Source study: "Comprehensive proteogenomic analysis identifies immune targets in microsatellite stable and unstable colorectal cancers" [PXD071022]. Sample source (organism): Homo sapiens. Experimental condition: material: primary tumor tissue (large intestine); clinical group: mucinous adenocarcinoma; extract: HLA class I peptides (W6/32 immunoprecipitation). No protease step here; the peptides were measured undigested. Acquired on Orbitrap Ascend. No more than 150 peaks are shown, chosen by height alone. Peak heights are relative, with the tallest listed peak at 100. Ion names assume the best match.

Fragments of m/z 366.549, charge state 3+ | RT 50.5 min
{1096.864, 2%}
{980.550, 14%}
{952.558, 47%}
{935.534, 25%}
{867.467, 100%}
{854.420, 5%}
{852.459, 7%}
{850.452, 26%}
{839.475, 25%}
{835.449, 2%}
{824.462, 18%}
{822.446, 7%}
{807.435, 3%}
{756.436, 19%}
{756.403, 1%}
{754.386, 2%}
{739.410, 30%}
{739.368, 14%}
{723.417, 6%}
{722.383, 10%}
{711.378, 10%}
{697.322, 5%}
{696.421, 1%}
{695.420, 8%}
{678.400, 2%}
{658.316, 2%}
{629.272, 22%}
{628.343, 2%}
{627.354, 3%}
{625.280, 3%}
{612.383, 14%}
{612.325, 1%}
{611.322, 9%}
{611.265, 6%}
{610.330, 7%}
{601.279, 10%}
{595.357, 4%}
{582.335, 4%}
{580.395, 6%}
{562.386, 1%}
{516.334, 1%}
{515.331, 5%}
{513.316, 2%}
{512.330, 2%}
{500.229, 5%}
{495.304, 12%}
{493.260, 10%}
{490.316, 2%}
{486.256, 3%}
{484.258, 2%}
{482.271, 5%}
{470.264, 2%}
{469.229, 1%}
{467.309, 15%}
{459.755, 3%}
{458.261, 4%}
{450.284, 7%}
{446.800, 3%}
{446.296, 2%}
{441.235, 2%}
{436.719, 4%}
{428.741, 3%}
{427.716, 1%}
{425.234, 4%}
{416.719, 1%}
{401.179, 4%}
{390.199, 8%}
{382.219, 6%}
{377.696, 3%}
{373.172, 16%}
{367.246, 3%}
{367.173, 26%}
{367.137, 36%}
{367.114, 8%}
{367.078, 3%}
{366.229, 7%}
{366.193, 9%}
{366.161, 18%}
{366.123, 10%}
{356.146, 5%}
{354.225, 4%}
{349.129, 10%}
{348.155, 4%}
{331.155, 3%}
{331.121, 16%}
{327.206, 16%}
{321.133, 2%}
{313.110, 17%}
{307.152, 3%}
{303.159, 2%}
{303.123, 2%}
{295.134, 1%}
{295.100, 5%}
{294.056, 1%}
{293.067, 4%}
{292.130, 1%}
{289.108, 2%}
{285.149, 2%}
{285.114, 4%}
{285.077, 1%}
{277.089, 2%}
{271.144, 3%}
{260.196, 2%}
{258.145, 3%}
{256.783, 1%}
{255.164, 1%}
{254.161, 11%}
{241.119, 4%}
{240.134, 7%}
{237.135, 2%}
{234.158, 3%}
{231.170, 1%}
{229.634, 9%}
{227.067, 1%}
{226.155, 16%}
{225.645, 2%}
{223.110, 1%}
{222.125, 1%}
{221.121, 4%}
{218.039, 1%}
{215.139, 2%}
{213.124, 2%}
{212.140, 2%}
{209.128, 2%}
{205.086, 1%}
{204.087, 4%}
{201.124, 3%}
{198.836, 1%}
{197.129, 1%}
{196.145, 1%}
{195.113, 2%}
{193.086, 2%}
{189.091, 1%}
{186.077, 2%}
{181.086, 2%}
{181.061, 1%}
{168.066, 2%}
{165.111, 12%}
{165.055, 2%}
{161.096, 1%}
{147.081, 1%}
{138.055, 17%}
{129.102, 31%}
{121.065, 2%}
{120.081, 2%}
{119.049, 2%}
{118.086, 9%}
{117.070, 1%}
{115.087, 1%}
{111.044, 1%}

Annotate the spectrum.
y1+ (118.086) | b2-NH3++ (121.065) | y2+ (231.170) | b2-H2O+ (240.134) | b2-NH3+ (241.119) | b2+ (258.145) | b3-NH3+ (356.146) | internal IPR (367.246) | b3+ (373.172) | internal PRQ (382.219) | b7-H2O++ (425.234) | a4+ (458.261) | b4-NH3+ (469.229) | b8-NH3++ (482.271) | b4+ (486.256) | internal IPRQ (495.304) | y4+ (515.331) | y4+ 13C (516.334) | y5-NH3+ (595.357) | y5+ (612.383) | b6-NH3+ (722.383) | b6+ (739.410) | a7+ (839.475) | b7+ (867.467) | a8+ (952.558) | b8+ (980.550)

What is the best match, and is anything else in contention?
KEDIPRQLV, probability 0.99

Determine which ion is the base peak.
The peak at m/z 867.467 is b7+: the first 7 residues (KEDIPRQ), charge 1+.

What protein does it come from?
Translocating chain-associated membrane protein 1 (TRAM1, Q15629), residues 190 to 198.

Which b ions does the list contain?
b2, b3, b4, b6, b7 and b8.

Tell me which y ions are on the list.
y1, y2, y4 and y5.